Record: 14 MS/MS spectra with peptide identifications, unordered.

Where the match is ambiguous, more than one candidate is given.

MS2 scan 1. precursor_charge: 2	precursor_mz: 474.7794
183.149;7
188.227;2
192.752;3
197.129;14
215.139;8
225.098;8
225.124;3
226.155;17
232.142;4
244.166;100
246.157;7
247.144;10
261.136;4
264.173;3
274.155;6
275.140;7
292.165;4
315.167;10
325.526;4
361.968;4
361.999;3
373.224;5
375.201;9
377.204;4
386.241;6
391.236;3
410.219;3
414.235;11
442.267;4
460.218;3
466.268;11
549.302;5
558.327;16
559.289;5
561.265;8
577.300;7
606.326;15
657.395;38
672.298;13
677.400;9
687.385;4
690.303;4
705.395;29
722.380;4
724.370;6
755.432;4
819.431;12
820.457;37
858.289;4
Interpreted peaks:
| m/z | ion |
|---|---|
| 244.166 | y2 |
| 558.327 | y6 |
| 657.395 | y7 |
| 820.457 | y8 |
| 292.165 | b2 |
| 391.236 | b3 |
| 606.326 | b6 |
| 705.395 | b7 |
| 226.155 | y2-H2O |
| 274.155 | b2-H2O |
| 275.140 | b2-NH3 |
| 373.224 | b3-H2O |
| 687.385 | b7-H2O |
| 264.173 | a2 |
| 677.400 | a7 |
| 466.268 | precursor-NH3 2+ |
| 197.129 | internal VP |
| 315.167 | internal VGSA |
Best candidate: KYVGSAVPK [almost certain, 99%]
Molecular formula: C44H73N11O12
Matched intensity: 65%
Source protein: Ribosomal RNA-processing protein 14 (RRP14, P36080)

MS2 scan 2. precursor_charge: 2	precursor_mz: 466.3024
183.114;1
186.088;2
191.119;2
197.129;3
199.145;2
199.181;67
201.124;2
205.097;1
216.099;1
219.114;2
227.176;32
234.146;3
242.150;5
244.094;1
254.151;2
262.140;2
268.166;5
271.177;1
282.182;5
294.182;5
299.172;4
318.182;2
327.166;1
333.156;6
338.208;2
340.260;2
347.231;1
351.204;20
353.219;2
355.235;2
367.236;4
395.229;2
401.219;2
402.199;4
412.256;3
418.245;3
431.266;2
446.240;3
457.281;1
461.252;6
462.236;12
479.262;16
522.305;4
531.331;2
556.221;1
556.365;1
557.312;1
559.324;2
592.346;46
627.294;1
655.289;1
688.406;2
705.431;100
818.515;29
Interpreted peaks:
| m/z | ion |
|---|---|
| 294.182 | y2 |
| 351.204 | y3 |
| 479.262 | y4 |
| 592.346 | y5 |
| 705.431 | y6 |
| 353.219 | y6 2+ |
| 818.515 | y7 |
| 227.176 | b2 |
| 340.260 | b3 |
| 461.252 | y4-H2O |
| 462.236 | y4-NH3 |
| 688.406 | y6-NH3 |
| 199.181 | a2 |
| 186.088 | internal QG |
| 205.097 | internal GF |
| 242.150 | internal LQ |
| 299.172 | internal LQG |
| 333.156 | internal QGF |
| 355.235 | internal ILQ |
| 412.256 | internal ILQG |
| 446.240 | internal LQGF |
Best candidate: LLILQGFK [almost certain, 99%]
Molecular formula: C46H78N10O10
Matched intensity: 84%
Source protein: General negative regulator of transcription subunit 1 (CDC39, P25655)

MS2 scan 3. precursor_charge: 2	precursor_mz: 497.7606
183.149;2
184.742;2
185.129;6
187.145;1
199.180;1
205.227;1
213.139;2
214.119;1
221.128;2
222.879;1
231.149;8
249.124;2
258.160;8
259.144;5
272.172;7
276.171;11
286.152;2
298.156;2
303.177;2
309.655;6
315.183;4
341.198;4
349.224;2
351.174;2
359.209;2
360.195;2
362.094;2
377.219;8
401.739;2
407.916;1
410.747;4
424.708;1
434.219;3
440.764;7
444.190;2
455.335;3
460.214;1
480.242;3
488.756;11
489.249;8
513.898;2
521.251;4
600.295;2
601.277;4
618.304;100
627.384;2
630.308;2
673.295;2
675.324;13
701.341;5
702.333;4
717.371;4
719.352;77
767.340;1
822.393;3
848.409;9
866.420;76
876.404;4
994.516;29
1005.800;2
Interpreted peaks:
| m/z | ion |
|---|---|
| 303.177 | y2 |
| 434.219 | y3 |
| 521.251 | y4 |
| 618.304 | y5 |
| 309.655 | y5 2+ |
| 719.352 | y6 |
| 866.420 | y7 |
| 276.171 | b2 |
| 377.219 | b3 |
| 286.152 | y2-NH3 |
| 600.295 | y5-H2O |
| 601.277 | y5-NH3 |
| 701.341 | y6-H2O |
| 351.174 | y6-H2O 2+ |
| 848.409 | y7-H2O |
| 424.708 | y7-H2O 2+ |
| 258.160 | b2-H2O |
| 259.144 | b2-NH3 |
| 359.209 | b3-H2O |
| 360.195 | b3-NH3 |
| 675.324 | b6-NH3 |
| 349.224 | a3 |
| 488.756 | precursor-H2O 2+ |
| 489.249 | precursor-NH3 2+ |
| 994.516 | precursor |
| 221.128 | internal FT-CO |
| 249.124 | internal FT |
| 444.190 | internal PSMQ |
| 702.333 | y6-H2O M+1 |
Best candidate: KFTPSMQR [almost certain, 99%]
Molecular formula: C43H71N13O12S
Matched intensity: 82%

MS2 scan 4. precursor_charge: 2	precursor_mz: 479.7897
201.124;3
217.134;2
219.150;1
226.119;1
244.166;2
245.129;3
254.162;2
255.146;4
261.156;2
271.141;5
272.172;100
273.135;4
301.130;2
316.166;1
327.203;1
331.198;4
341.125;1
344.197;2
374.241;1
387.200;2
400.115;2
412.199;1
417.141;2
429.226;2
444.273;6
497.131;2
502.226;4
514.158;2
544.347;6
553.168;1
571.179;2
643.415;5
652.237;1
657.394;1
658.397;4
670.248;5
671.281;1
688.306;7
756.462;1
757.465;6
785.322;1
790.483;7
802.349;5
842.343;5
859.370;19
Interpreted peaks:
| m/z | ion |
|---|---|
| 261.156 | y2 |
| 374.241 | y3 |
| 544.347 | y5 |
| 643.415 | y6 |
| 790.483 | y7 |
| 444.273 | y8 2+ |
| 316.166 | b3 |
Best candidate: APFVVALNK [highly likely, 90%]
Molecular formula: C46H75N11O11
Matched intensity: 12%
Source protein: Eukaryotic translation initiation factor 5B (FUN12, P39730)

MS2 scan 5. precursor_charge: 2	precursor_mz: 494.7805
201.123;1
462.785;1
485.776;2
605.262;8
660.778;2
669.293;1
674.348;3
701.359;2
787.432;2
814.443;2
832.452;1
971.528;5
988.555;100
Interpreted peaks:
| m/z | ion |
|---|---|
| 832.452 | y8 |
| 701.359 | b7 |
| 814.443 | b8 |
| 485.776 | precursor-H2O 2+ |
| 988.555 | precursor |
Best candidate: RSEVSAALR [highly likely, 90%]
Molecular formula: C40H73N15O14
Matched intensity: 82%
Source protein: Transcription initiation factor TFIID subunit 4 (TAF4, P50105)

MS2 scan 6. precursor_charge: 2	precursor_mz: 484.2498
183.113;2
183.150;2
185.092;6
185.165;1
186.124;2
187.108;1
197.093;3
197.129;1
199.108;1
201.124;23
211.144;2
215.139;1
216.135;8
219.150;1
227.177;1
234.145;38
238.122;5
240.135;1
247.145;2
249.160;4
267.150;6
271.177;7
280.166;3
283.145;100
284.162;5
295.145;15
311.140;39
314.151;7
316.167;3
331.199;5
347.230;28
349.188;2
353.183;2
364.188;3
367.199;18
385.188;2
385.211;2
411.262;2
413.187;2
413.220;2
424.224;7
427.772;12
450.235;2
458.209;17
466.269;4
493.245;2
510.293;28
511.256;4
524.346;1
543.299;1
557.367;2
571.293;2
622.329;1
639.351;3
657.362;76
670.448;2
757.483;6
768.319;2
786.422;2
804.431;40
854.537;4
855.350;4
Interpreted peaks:
| m/z | ion |
|---|---|
| 234.145 | y2 |
| 347.230 | y3 |
| 510.293 | y4 |
| 657.362 | y5 |
| 804.431 | y6 |
| 311.140 | b2 |
| 458.209 | b3 |
| 216.135 | y2-H2O |
| 639.351 | y5-H2O |
| 786.422 | y6-H2O |
| 283.145 | a2 |
| 183.113 | internal LS-H2O |
| 201.124 | internal LS |
| 267.150 | internal FF-CO |
| 295.145 | internal FF |
| 364.188 | internal YLS |
| 424.224 | internal FYL |
| 511.256 | internal FYLS |
| 571.293 | internal FFYL |
Best candidate: YFFYLSK [almost certain, 99%]
Molecular formula: C51H66N8O11
Matched intensity: 76%
Source protein: 26S proteasome regulatory subunit RPN3 (RPN3, P40016)

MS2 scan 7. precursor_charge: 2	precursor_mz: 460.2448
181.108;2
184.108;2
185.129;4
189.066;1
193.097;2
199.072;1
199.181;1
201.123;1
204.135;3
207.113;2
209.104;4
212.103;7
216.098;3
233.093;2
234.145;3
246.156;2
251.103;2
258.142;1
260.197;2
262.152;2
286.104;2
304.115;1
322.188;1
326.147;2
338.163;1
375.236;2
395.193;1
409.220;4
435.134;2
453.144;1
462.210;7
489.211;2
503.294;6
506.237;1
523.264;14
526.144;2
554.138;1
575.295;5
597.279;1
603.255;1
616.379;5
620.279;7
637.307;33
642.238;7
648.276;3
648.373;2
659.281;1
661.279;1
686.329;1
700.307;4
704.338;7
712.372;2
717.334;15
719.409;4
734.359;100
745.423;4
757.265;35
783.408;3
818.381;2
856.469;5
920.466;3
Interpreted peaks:
| m/z | ion |
|---|---|
| 262.152 | y2 |
| 375.236 | y3 |
| 503.294 | y4 |
| 616.379 | y5 |
| 745.423 | y6 |
| 304.115 | b3 |
| 286.104 | b3-H2O |
Best candidate: SSEIQLSR [highly likely, 90%]
Molecular formula: C37H66N12O15
Matched intensity: 7%
Source protein: Polyphosphatidylinositol phosphatase INP52 (INP52, P50942)
Likely also present: AIPNNSFR, charge 2, m/z 459.74; its peaks: b2 185.129, y2 322.188, y3 409.220, y4 523.264, y5 637.307, y6 734.359

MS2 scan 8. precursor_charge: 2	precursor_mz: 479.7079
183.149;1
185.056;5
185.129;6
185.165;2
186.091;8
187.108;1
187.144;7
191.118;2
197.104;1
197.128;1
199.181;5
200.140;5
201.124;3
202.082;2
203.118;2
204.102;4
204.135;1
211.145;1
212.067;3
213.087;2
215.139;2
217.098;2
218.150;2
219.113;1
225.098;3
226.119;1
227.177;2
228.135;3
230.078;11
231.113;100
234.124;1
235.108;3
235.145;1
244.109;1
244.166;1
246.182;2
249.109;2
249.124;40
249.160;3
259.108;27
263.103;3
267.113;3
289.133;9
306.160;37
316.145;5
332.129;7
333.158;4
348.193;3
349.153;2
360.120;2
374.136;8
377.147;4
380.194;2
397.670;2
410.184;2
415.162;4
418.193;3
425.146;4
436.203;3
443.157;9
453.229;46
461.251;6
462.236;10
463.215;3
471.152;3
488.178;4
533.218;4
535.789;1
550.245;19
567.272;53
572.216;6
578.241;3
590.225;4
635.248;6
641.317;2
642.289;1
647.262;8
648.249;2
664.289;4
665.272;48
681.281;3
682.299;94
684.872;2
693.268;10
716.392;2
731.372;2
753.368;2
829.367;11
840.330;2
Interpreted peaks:
| m/z | ion |
|---|---|
| 306.160 | y2 |
| 453.229 | y3 |
| 567.272 | y4 |
| 682.299 | y5 |
| 829.367 | y6 |
| 289.133 | y2-NH3 |
| 436.203 | y3-NH3 |
| 550.245 | y4-NH3 |
| 664.289 | y5-H2O |
| 665.272 | y5-NH3 |
| 259.108 | b2-H2O |
| 374.136 | b3-H2O |
| 488.178 | b4-H2O |
| 635.248 | b5-H2O |
| 249.124 | a2 |
| 202.082 | internal DN-CO |
| 230.078 | internal DN |
| 235.108 | internal FD-CO |
| 263.103 | internal FD |
| 377.147 | internal FDN |
Best candidate: EFDNFMR [almost certain, 99%]
Molecular formula: C42H59N11O13S
Matched intensity: 58%
Source protein: Alpha-soluble NSF attachment protein (SEC17, P32602)

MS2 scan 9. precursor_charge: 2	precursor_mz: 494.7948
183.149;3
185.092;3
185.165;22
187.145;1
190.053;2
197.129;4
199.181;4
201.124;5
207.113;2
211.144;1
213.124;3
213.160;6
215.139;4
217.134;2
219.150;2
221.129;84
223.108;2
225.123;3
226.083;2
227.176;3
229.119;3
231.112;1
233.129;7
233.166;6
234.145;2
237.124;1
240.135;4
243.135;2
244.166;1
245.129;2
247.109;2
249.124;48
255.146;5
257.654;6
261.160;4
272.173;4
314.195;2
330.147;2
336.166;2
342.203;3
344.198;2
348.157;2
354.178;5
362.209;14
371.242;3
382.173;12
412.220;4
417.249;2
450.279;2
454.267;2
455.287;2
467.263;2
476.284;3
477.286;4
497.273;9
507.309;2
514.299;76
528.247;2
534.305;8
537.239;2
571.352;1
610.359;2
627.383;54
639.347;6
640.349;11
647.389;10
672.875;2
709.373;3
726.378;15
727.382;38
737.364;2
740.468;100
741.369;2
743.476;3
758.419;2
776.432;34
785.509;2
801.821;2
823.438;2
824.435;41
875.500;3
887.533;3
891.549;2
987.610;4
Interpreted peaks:
| m/z | ion |
|---|---|
| 417.249 | y3 |
| 514.299 | y4 |
| 257.654 | y4 2+ |
| 627.383 | y5 |
| 314.195 | y5 2+ |
| 740.468 | y6 |
| 887.533 | y7 |
| 249.124 | b2 |
| 362.209 | b3 |
| 497.273 | y4-NH3 |
| 610.359 | y5-NH3 |
| 231.112 | b2-H2O |
| 344.198 | b3-H2O |
| 221.129 | a2 |
| 183.149 | internal LP-CO |
| 199.181 | internal IL-CO |
| 211.144 | internal LP |
| 215.139 | internal LE-CO |
| 225.123 | internal LE-H2O |
| 227.176 | internal IL |
| 233.166 | internal FI-CO |
| 243.135 | internal LE |
| 261.160 | internal FI |
Best candidate: TFILPLER [almost certain, 99%]
Molecular formula: C47H77N11O12
Matched intensity: 57%
Source protein: Chromatin structure-remodeling complex subunit RSC9 (RSC9, Q03124)

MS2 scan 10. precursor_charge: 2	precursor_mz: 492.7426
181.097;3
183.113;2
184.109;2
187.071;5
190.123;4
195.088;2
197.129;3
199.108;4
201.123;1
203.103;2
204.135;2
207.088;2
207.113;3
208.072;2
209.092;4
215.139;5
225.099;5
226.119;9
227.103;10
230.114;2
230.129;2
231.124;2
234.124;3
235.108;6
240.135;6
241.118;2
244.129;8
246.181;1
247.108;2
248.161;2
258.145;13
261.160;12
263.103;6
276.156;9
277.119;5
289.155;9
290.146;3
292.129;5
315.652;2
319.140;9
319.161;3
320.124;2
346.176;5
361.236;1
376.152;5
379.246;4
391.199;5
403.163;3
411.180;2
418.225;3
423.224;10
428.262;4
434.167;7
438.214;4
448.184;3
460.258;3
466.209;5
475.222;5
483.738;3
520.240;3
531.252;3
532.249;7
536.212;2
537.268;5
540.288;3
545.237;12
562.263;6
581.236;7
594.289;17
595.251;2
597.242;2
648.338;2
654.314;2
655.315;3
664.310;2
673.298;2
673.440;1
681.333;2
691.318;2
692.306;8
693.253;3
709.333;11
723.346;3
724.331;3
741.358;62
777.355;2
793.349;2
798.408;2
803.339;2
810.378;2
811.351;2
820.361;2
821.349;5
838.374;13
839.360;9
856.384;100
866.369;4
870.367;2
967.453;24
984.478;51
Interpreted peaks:
| m/z | ion |
|---|---|
| 276.156 | y2 |
| 423.224 | y3 |
| 537.268 | y4 |
| 594.289 | y5 |
| 741.358 | y6 |
| 856.384 | y7 |
| 244.129 | b2 |
| 391.199 | b3 |
| 562.263 | b5 |
| 709.333 | b6 |
| 838.374 | b7 |
| 258.145 | y2-H2O |
| 520.240 | y4-NH3 |
| 723.346 | y6-H2O |
| 724.331 | y6-NH3 |
| 839.360 | y7-NH3 |
| 226.119 | b2-H2O |
| 227.103 | b2-NH3 |
| 545.237 | b5-NH3 |
| 691.318 | b6-H2O |
| 692.306 | b6-NH3 |
| 820.361 | b7-H2O |
| 821.349 | b7-NH3 |
| 411.180 | b7-NH3 2+ |
| 681.333 | a6 |
| 810.378 | a7 |
| 483.738 | precursor-H2O 2+ |
| 984.478 | precursor |
| 235.108 | internal DF-CO |
| 263.103 | internal DF |
| 277.119 | internal FE |
| 319.140 | internal FGN |
| 320.124 | internal DFG |
| 434.167 | internal DFGN |
| 448.184 | internal GNFE |
| 466.209 | internal FGNF |
Best candidate: KDFGNFEK [almost certain, 99%]
Molecular formula: C45H65N11O14
Matched intensity: 66%
Source protein: rRNA biogenesis protein RRP5 (RRP5, Q05022)

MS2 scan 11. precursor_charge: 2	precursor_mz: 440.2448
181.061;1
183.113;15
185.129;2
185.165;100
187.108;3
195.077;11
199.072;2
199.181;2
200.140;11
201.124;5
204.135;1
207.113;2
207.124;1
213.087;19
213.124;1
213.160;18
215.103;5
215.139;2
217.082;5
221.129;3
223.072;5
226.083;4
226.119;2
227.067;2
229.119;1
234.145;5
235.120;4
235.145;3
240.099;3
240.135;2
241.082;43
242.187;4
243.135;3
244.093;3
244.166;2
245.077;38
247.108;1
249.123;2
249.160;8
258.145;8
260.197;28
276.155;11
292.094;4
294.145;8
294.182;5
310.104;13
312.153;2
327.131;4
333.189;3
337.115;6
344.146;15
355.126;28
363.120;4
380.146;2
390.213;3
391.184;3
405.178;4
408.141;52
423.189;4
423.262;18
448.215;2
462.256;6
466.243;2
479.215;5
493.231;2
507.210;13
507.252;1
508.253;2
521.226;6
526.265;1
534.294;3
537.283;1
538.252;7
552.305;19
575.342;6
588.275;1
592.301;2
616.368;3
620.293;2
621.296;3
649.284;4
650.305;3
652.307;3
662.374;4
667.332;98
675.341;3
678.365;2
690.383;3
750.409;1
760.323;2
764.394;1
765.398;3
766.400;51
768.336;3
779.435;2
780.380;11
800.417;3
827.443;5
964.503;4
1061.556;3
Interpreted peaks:
| m/z | ion |
|---|---|
| 260.197 | y2 |
| 423.262 | y3 |
| 552.305 | y4 |
| 667.332 | y5 |
| 766.400 | y6 |
| 213.160 | b2 |
| 620.293 | b5 |
| 242.187 | y2-H2O |
| 534.294 | y4-H2O |
| 650.305 | y5-NH3 |
| 185.165 | a2 |
| 592.301 | a5 |
| 344.146 | internal VDE |
| 408.141 | internal DEY |
| 507.210 | internal VDEY |
| 521.226 | internal DEYI |
Best candidate: LVDEYIK [highly likely, 85%]; alternatively LVDEYLK [less likely, 10%]
Molecular formula: C41H66N8O13
Matched intensity: 50%

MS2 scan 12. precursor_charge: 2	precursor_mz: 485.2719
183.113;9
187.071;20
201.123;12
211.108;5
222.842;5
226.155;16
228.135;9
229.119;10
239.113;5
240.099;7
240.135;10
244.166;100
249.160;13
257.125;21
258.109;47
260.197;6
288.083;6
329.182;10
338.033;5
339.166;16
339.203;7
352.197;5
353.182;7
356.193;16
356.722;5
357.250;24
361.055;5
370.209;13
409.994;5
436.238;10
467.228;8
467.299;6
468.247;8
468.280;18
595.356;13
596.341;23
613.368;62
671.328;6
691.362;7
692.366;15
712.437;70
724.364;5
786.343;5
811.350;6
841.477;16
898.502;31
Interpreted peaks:
| m/z | ion |
|---|---|
| 244.166 | y2 |
| 357.250 | y3 |
| 613.368 | y5 |
| 712.437 | y6 |
| 356.722 | y6 2+ |
| 841.477 | y7 |
| 898.502 | y8 |
| 258.109 | b3 |
| 226.155 | y2-H2O |
| 467.299 | y4-H2O |
| 468.280 | y4-NH3 |
| 596.341 | y5-NH3 |
| 240.099 | b3-H2O |
| 339.166 | b4-H2O |
| 467.228 | b5-H2O |
| 187.071 | internal GE |
| 201.123 | internal EV-CO |
| 211.108 | internal EV-H2O |
| 228.135 | internal VQ |
| 229.119 | internal EV |
| 257.125 | internal QQ |
| 339.203 | internal QLP |
| 356.193 | internal VQQ |
| 370.209 | internal QQL |
Best candidate: AGEVQQLPK [almost certain, 99%]
Molecular formula: C42H72N12O14
Matched intensity: 77%
Source protein: E3 ubiquitin-protein ligase RSP5 (RSP5, P39940)

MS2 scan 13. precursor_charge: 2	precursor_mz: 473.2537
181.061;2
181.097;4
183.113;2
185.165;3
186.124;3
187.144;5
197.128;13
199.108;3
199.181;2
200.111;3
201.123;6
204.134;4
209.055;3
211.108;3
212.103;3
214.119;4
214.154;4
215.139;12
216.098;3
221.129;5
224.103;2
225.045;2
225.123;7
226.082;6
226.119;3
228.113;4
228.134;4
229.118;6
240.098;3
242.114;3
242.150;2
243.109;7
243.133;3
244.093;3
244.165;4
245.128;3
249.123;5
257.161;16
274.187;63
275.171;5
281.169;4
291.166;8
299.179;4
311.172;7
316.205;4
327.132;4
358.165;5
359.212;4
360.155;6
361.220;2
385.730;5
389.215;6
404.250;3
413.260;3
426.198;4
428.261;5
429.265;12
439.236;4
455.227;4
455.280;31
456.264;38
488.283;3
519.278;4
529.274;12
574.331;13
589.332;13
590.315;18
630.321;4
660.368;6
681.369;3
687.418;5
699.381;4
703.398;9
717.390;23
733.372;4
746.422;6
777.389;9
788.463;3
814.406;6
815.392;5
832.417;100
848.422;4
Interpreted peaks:
| m/z | ion |
|---|---|
| 204.134 | y2 |
| 291.166 | y3 |
| 404.250 | y4 |
| 519.278 | y5 |
| 590.315 | y6 |
| 703.398 | y7 |
| 243.109 | b2 |
| 186.124 | y2-H2O |
| 226.082 | b2-NH3 |
Best candidate: NQIADLSGK [highly likely, 90%]
Molecular formula: C39H68N12O15
Matched intensity: 10%
Source protein: Mediator of RNA polymerase II transcription subunit 19 (ROX3, P25046)

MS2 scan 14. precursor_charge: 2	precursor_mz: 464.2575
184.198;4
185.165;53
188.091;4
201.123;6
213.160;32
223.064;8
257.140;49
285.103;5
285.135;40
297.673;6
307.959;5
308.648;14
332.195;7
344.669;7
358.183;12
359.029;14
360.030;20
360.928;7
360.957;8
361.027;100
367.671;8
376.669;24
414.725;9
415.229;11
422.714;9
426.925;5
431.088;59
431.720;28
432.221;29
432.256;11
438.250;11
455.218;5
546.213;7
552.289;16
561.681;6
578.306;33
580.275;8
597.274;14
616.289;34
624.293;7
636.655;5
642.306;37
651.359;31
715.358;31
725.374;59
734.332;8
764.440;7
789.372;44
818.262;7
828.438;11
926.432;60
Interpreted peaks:
| m/z | ion |
|---|---|
| 332.195 | y3 |
| 616.289 | y5 |
| 308.648 | y5 2+ |
| 715.358 | y6 |
| 358.183 | y6 2+ |
| 828.438 | y7 |
| 414.725 | y7 2+ |
| 213.160 | b2 |
| 415.229 | y4-CH4SO |
| 552.289 | y5-CH4SO |
| 651.359 | y6-CH4SO |
| 764.440 | y7-CH4SO |
| 185.165 | a2 |
| 432.256 | precursor-CH4SO 2+ |
Best candidate: VLVHM(ox)GQK [almost certain, 99%]
Molecular formula: C40H70N12O11S
Matched intensity: 27%
Source protein: Ribosome assembly protein SQT1 (SQT1, P35184)

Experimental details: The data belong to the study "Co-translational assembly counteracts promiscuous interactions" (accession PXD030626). This one is from Saccharomyces cerevisiae. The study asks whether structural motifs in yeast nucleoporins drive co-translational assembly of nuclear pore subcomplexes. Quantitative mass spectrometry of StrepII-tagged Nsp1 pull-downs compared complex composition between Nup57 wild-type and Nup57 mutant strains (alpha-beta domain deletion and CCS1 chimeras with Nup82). Digest: trypsin. The peptides were measured on Orbitrap Fusion Lumos. The peak lists were processed by MaxQuant, which moves fragments of known charge to their 1+ m/z.